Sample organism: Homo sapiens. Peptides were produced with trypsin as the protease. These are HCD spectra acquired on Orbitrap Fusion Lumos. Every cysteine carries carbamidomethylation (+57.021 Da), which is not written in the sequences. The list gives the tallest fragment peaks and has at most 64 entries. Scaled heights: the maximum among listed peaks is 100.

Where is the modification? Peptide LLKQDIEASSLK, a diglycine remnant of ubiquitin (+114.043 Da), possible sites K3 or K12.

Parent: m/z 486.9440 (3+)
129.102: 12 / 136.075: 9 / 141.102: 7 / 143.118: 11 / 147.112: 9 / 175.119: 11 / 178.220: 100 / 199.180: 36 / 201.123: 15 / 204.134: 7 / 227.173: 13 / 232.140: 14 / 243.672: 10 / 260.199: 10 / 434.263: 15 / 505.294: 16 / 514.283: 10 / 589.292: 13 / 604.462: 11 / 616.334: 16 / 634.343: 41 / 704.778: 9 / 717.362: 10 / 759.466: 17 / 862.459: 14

The assignment to K3 agrees with y4 at 434.263, y5 at 505.294 and y6 at 634.343, while the assignment to K12 does not. The modified site is K3, giving LLK[+114.0429]QDIEASSLK.

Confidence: almost certain
Fragment matches: 634.343 -> y6 | 199.180 -> a2 | 616.334 -> y6-H2O | 505.294 -> y5 | 434.263 -> y4 | 862.459 -> y8 | 227.173 -> b2 | 129.102 -> y1-H2O | 260.199 -> y2 | 147.112 -> y1